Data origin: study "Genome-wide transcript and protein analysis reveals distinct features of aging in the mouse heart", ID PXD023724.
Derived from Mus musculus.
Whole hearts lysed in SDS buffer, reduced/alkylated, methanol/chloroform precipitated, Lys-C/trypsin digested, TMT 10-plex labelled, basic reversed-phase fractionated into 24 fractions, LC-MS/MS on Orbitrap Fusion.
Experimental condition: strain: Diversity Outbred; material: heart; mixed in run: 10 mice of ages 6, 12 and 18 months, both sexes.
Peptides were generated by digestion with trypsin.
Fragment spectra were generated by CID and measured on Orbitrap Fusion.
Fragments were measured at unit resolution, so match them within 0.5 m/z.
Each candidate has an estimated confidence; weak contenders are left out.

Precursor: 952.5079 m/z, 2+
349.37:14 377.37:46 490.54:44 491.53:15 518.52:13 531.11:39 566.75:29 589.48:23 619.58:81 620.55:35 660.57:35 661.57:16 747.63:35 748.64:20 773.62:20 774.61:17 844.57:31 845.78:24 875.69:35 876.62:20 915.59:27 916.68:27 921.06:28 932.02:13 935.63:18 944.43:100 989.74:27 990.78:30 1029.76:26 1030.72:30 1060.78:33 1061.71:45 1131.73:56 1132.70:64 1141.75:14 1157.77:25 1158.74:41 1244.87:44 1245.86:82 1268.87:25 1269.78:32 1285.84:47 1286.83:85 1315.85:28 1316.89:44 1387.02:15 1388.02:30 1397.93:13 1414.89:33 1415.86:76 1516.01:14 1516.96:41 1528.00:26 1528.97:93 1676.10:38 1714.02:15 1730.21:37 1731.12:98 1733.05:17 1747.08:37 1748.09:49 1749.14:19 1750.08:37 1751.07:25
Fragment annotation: 518.52 is y(4), 589.48 is y(5) +A, 660.57 is y(6) +A, 773.62 is y(7) +L, 844.57 is y(8) +A, 915.59 is y(9) +A, 1029.76 is y(10) +N, 1157.77 is y(11) +Q, 1285.84 is y(12) +Q, 1414.89 is y(13) +E, 1528.00 is y(14) +L, 377.37 is b(1) +[+229.1629]-F, 490.54 is b(2) +L, 619.58 is b(3) +E, 747.63 is b(4) +Q, 875.69 is b(5) +Q, 989.74 is b(6) +N, 1060.78 is b(7) +A, 1131.73 is b(8) +A, 1244.87 is b(9) +L, 1315.85 is b(10) +A, 1387.02 is b(11) +A, 1516.01 is b(12) +E, 1730.21 is b(14) +VN[+0.9840], 1268.87 is y(12)-NH3, 1397.93 is y(13)-NH3, 349.37 is a(1), 491.53 is b(2) isotope, 620.55 is b(3) isotope, 661.57 is y(6) isotope, 748.64 is b(4) isotope, 876.62 is b(5) isotope
Sequence: [+229.1629]-FLEQQNAALAAEVN[+0.9840]R
Probability: 0.95
Molecular formula: C80[13C]4H135N22[15N]O27 | Theoretical neutral mass: 1903.0002 Da | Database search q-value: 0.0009 | Protein match: Desmin (Des, P31001) | Residues: 127-141 | Observed mass: 1903.001 Da | Residues whose order the peaks leave open: V13-N14